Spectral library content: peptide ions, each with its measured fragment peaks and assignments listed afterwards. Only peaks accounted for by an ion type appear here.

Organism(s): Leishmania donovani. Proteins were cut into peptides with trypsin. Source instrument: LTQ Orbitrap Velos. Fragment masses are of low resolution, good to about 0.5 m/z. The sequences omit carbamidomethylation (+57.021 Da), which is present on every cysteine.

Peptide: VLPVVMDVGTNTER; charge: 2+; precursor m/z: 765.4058
304.20	11	y2
409.31	8	b4
502.23	12	y4-NH3
508.37	25	b5
519.27	57	y4
620.28	36	y5
639.45	26	b6
659.46	79	y12++
677.40	100	y6
776.43	30	y7
853.50	70	b8
873.42	10	y8-H2O
891.46	50	y8
892.39	7	y8 M+1
910.62	19	b9
1004.52	18	y9-H2O
1011.62	17	b10
1022.51	63	y9
1023.54	8	y9 M+1
1121.48	33	y10
1226.56	7	b12
1317.66	47	y12
Estimated confidence: high, 99%

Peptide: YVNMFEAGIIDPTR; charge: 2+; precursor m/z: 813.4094
373.12	94	y3
377.14	17	b3
488.24	63	y4
508.13	9	b4
601.29	69	y5
655.31	16	b5
714.41	31	y6
756.20	8	a6
767.27	15	b6-NH3
771.37	100	y7
772.41	9	y7 M+1
784.34	18	b6
838.31	13	b7-NH3
842.42	77	y8
855.28	24	b7
912.21	12	b8
953.45	7	y9-H2O
971.42	58	y9
972.49	11	y9 M+1
997.52	8	a9
1008.44	17	b9-NH3
1025.46	42	b9
1026.27	13	b9 M+1
1118.55	70	y10
1121.58	13	b10-NH3
1138.51	56	b10
1249.56	14	y11
1253.47	26	b11
1363.65	10	y12
Estimated confidence: high, 99%

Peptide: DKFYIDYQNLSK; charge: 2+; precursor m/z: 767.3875
226.17	11	b2-H2O
391.22	30	b3
461.27	41	y4
536.27	13	b4-H2O
554.22	41	b4
649.41	24	b5-H2O
667.25	76	b5
710.08	11	y11++
782.39	41	b6
867.32	49	y7
868.50	23	y7 M+1
945.39	54	b7
980.49	100	y8
1056.46	11	b8-NH3
1143.50	80	y9
1290.68	70	y10
1300.71	18	b10
1387.71	14	b11
Estimated confidence: high, 99%